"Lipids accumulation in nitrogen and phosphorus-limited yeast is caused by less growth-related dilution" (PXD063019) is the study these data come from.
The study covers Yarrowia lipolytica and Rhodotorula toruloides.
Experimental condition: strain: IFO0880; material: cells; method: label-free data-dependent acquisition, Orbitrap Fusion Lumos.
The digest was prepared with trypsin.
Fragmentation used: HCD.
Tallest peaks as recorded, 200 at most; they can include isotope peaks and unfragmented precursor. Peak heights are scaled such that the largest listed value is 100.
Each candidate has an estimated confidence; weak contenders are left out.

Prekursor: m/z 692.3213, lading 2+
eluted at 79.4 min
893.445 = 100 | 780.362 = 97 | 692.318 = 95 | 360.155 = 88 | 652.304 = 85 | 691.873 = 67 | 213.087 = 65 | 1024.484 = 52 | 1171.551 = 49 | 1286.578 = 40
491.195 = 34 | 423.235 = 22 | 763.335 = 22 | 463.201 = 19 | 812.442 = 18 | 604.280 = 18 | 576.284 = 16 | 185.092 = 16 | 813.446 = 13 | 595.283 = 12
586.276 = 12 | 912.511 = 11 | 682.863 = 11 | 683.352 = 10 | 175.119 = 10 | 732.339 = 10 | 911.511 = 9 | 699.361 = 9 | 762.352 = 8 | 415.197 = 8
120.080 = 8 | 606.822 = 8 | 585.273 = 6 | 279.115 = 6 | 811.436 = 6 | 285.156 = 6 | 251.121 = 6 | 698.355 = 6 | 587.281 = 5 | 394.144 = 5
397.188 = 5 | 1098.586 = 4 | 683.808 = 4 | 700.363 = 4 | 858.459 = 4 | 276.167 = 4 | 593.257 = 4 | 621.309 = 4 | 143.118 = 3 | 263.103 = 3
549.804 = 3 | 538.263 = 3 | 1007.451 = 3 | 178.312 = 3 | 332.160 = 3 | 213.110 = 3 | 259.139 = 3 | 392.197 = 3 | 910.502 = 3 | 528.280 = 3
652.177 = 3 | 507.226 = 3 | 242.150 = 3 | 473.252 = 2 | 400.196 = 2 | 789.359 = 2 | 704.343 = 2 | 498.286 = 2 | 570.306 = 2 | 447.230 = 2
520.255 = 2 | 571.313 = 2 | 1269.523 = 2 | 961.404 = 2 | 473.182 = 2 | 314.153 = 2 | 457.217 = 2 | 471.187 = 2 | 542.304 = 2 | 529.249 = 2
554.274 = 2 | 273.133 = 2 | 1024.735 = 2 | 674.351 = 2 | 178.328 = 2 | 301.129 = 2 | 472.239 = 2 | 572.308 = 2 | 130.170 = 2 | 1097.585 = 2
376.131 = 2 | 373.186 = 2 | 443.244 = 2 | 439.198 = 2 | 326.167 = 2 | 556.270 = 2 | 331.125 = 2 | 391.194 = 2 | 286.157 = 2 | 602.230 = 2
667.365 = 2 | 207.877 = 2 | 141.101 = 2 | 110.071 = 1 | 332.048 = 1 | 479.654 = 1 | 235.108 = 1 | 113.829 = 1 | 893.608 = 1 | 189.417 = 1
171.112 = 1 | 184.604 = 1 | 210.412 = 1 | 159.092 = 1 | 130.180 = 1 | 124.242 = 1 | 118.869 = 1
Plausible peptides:
1. PDFMLQGGDFTR: 0.99
Elemental formula: C61H90N16O19S
Theoretical neutral mass: 1382.6289 Da
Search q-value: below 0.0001
Measured neutral mass: 1382.628 Da
Cleavage: one end was not made by the enzyme
Identified fragments: {"175.119": "y1", "276.167": "y2", "423.235": "y3", "538.263": "y4", "595.283": "y5", "652.304": "y6", "780.362": "y7", "893.445": "y8", "447.230": "y8++", "1024.484": "y9", "1171.551": "y10", "586.276": "y10++", "1286.578": "y11", "213.087": "b2", "360.155": "b3", "491.195": "b4", "604.280": "b5", "732.339": "b6", "789.359": "b7", "961.404": "b9", "259.139": "y2-NH3", "520.255": "y4-H2O", "762.352": "y7-H2O", "763.335": "y7-NH3", "1007.451": "y9-NH3", "473.182": "b4-H2O", "185.092": "a2", "332.160": "a3", "463.201": "a4", "576.284": "a5", "704.343": "a6", "683.808": "prec-NH3++", "692.318": "prec++", "235.108": "DF-CO internal", "242.150": "LQ internal", "251.121": "FM-CO internal", "263.103": "DF internal", "279.115": "FM internal", "392.197": "FML internal", "394.144": "DFM internal", "507.226": "DFML internal", "120.080": "immonium F"}